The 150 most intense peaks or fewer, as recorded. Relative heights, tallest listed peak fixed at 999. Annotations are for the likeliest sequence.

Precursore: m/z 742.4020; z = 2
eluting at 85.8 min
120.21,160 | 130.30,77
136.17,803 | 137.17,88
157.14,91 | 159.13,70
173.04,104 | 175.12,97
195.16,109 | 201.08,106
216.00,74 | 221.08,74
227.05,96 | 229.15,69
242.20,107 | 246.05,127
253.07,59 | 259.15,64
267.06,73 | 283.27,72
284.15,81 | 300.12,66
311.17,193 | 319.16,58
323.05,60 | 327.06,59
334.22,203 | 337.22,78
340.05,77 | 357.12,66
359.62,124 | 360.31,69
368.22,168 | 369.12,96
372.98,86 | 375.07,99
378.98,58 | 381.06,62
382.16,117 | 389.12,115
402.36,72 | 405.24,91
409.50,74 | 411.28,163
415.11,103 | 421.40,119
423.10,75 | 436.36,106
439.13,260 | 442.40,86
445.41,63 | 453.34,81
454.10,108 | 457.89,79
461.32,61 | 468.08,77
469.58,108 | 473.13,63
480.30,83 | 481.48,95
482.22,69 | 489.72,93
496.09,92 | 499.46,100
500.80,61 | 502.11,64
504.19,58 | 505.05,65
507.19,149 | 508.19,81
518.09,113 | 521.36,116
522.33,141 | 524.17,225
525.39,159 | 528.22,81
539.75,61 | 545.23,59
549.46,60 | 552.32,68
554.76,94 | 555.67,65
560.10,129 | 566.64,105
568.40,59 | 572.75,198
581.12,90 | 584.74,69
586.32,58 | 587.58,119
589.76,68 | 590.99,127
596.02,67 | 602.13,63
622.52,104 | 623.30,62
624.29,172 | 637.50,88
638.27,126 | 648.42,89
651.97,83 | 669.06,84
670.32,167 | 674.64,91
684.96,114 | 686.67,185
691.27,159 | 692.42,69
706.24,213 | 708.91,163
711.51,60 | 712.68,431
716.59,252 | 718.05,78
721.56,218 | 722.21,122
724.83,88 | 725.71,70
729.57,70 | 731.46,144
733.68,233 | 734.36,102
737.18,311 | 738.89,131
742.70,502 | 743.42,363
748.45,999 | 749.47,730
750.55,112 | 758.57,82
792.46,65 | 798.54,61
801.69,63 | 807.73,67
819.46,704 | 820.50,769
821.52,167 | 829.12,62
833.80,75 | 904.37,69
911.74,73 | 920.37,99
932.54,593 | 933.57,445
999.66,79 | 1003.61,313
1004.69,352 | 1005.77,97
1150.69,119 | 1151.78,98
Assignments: 120.21 [F immonium]; 136.17 [Y immonium]; 157.14 [y1-H2O]; 175.12 [y1]; 229.15 [y2-NH3]; 246.05 [y2]; 334.22 [b3]; 453.34 [a4]; 522.33 [y4]; 552.32 [b5]; 733.68 [precursor-H2O^2+]; 748.45 [y6]; 819.46 [y7]; 932.54 [y8]; 933.57 [y8 M+1]; 1003.61 [y9]; 1150.69 [y10]; 1151.78 [y10 M+1]
Rank 1: LGYFALAPELYAR
Assignment confidence: very strong, 99%
Alternatives: -
Formula: C72H106N16O18
Theoretical neutral mass: 1482.7871 Da
Backbone bonds with an ion: 8 of 12
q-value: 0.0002
Precursor neutral mass: 1482.789 Da

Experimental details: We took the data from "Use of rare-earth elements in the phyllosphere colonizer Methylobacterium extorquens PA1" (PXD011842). The sample was taken from Methylorubrum extorquens PA1. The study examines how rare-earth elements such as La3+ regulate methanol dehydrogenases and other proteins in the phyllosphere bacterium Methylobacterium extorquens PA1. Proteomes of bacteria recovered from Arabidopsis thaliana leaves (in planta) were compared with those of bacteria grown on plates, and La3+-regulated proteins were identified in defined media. Sample details: strain: PA1; material: bacterial cells; setting: in planta (Arabidopsis thaliana phyllosphere). Digestion: trypsin. These are HCD spectra acquired on Orbitrap Fusion. Fragments were measured at unit resolution, so match them within 0.5 m/z.